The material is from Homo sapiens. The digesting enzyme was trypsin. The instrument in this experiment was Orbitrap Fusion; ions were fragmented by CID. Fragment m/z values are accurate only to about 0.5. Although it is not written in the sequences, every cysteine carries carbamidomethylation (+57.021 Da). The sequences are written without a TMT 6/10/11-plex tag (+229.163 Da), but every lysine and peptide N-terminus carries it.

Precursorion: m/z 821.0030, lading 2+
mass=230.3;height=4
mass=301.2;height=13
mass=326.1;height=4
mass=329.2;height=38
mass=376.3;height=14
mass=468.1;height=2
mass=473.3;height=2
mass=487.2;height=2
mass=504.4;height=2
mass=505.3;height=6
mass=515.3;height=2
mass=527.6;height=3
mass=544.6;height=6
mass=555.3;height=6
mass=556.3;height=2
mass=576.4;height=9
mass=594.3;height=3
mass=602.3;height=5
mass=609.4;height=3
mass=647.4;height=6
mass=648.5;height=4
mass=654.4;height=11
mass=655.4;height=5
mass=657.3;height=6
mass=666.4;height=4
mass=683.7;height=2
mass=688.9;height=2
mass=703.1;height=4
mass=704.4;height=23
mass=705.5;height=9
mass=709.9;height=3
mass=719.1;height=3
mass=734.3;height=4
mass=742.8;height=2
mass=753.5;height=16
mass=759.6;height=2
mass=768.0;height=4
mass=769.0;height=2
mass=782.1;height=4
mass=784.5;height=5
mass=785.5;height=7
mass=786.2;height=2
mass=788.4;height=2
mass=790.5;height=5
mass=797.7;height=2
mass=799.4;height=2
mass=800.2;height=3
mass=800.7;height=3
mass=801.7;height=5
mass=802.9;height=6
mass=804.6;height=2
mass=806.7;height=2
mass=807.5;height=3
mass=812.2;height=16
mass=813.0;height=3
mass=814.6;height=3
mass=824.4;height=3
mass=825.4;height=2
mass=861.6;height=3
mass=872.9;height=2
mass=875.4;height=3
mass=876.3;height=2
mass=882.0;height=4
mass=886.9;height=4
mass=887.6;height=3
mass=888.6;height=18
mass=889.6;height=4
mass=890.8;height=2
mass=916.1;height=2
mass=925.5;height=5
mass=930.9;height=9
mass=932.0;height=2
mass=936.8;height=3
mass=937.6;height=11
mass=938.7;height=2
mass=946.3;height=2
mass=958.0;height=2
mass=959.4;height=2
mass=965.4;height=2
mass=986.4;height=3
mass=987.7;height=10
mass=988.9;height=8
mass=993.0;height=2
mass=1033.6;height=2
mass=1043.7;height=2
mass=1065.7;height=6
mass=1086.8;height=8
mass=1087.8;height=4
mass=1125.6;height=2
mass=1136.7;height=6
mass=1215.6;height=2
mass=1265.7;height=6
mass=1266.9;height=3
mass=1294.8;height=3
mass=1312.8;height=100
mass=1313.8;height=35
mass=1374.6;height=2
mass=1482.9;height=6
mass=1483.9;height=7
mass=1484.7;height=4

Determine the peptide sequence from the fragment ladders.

Precursor m/z 821.0030, charge 2+, neutral mass 1639.991 Da.

The y-ion series, read from the C-terminus, with a start of 19.018 (water plus a proton):
y1 376.3: +357.3 = K(+229.16)
y2 505.3: +129.0 = E
y3 576.4: +71.1 = A
y4 647.4: +71.0 = A
y5 704.4: +57.0 = G
y7 888.6: +184.2 = a gap that may be A + L/I, or P + S (this step gives no order)
y8 987.7: +99.1 = V
y9 1086.8: +99.1 = V
y11 1312.8: +226.0 = a gap that may be E + P, or L/I + L/I (this step gives no order)
Final y -> MH+: 328.2 = V with the terminal +229.16

b ladder from the N-terminus, baseline proton = 1.007:
b1 329.2: +328.2 = V with the terminal +229.16
b3 555.3: +226.1 = a gap that may be E + P, or L/I + L/I (this step gives no order)
b4 654.4: +99.1 = V
b5 753.5: +99.1 = V
b7 937.6: +184.1 = a gap that may be A + L/I, or P + S (this step gives no order)
b ion 1065.7: +128.1 = a gap that may be Q, or A + G (this step gives no order)
b ion 1136.7: +71.0 = A
b ion 1265.7: +129.0 = E
From the final b ion to the full peptide (MH+, water subtracted): 357.3 = K(+229.16)

That gives V{226.1}VV{184.1}GAAEK; these steps do not settle the rest.

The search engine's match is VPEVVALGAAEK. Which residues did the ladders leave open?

The gap of 226.1 is PE, calculated 226.095.
The gap of 184.1 is AL, calculated 184.121.
The peptide's calculated mass is 1639.991 Da.

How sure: 99%
Marked peaks: 376.3 [y1]; 505.3 [y2]; 576.4 [y3]; 647.4 [y4]; 704.4 [y5]; 888.6 [y7]; 987.7 [y8]; 1086.8 [y9]; 1312.8 [y11]; 329.2 [b1]; 555.3 [b3]; 654.4 [b4]; 753.5 [b5]; 937.6 [b7]; 1065.7 [b9]; 1136.7 [b10]; 1265.7 [b11]; 1294.8 [y11-H2O]; 301.2 [a1]; 812.2 [precursor-H2O²⁺]; 556.3 [b3 M+1]; 655.4 [b4 M+1]; 705.5 [y5 M+1]; 889.6 [y7 M+1]; 938.7 [b7 M+1]; 988.9 [y8 M+1]; 1087.8 [y9 M+1]; 1266.9 [b11 M+1]; 1313.8 [y11 M+1]